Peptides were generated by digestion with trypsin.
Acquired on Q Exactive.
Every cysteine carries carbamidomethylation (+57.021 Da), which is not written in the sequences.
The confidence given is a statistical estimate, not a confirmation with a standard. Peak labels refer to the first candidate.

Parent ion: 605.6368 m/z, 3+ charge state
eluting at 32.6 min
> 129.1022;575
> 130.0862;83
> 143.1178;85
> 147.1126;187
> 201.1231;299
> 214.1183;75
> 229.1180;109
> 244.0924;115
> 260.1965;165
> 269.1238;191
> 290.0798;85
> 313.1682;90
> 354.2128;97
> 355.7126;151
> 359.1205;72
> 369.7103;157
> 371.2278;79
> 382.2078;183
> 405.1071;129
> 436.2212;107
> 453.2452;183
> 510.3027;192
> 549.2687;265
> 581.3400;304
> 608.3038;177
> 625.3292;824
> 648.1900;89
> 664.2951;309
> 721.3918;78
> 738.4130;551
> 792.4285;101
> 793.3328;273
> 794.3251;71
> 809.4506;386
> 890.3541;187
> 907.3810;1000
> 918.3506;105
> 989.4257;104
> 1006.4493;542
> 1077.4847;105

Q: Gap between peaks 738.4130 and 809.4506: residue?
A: Observed difference: 71.0376. Matching residue: alanine (A). Residue mass: 71.0371.

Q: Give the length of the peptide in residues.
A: Length: 16 residues.

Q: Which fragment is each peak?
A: {"y1-H2O": 129.10, "y1-NH3": 130.09, "y1": 147.11, "a2": 201.12, "VN internal": 214.12, "b2": 229.12, "NE internal": 244.09, "y2": 260.20, "PGN internal": 269.12, "CE internal": 290.08, "b6 2+": 313.17, "NED internal": 359.12, "b7 2+": 369.71, "y3-H2O": 371.23, "PGNL internal": 382.21, "EDC internal": 405.11, "PGNLA internal": 453.25, "y4": 549.27, "b6-NH3": 608.30, "b6": 625.33, "y5": 664.30, "b7-NH3": 721.39, "b7": 738.41, "b8-NH3": 792.43, "y6": 793.33, "b8": 809.45, "y7-NH3": 890.35, "y7": 907.38, "y8-NH3": 989.43, "y8": 1006.45, "y9": 1077.48}

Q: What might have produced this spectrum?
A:
1) DLKPGNLAVNEDCELK: 0.99

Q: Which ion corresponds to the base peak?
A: Identity of m/z 907.3810: y7 - the last 7 residues (NEDCELK), charge 1+.

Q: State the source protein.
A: Mitogen-activated protein kinase 12 (MAPK12, P53778), residues 153 to 168 (other genes whose proteins hold it: 1).

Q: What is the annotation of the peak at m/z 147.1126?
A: Ion: y1. m/z: 147.1126. Corresponds to the last residue (K), charge 1+.

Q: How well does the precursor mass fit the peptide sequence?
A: Calc. m/z 605.6366, error +0.3 ppm.